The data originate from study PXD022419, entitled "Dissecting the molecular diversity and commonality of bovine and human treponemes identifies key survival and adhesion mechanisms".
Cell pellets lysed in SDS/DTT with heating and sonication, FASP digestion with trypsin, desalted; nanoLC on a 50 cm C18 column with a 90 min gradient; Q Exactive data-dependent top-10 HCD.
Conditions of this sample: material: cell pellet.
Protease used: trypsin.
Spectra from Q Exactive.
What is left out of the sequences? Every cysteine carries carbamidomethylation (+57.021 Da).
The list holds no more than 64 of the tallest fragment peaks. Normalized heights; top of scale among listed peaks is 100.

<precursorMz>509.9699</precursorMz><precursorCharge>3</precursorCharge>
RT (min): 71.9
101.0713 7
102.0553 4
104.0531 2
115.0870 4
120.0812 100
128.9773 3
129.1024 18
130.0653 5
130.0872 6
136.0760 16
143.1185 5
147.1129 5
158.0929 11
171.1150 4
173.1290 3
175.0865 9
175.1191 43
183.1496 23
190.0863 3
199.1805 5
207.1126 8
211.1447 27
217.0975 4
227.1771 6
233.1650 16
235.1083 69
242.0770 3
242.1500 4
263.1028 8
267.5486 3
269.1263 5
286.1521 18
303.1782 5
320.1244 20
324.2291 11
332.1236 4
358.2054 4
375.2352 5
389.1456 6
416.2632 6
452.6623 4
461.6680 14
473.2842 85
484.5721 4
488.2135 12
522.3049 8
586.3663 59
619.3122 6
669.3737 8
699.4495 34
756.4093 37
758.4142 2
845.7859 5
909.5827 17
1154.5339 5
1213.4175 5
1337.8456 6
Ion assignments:
- 120.0812: immonium F
- 473.2842: y_4
- 586.3663: y_5
- 175.1191: y_1
- 699.4495: y_6
- 211.1447: PL internal
- 183.1496: PL-CO internal
- 320.1244: FGD internal
- 286.1521: y_2-NH3
- 909.5827: y_8
- 233.1650: a_2
- 324.2291: PLL internal
- 158.0929: y_1-NH3
- 101.0713: immonium Q
- 416.2632: y_3
- 227.1771: LL internal
- 619.3122: b_6
- 199.1805: LL-CO internal
- 143.1185: IG-CO internal
- 303.1782: y_2
- 242.1500: IQ internal
- 171.1150: IG internal
Top candidate: IFGDSVPLLIGIQR
Chance of being right: 0.99
Mods: none
Precursor error: +3.8 ppm
Measured neutral mass: 1526.888 Da
Likely also present: DFSFFSLR, charge 2, m/z 509.76; its peaks: b_2 263.1028, y_3 375.2352, y_4 522.3049, y_5 669.3737, y_6 756.4093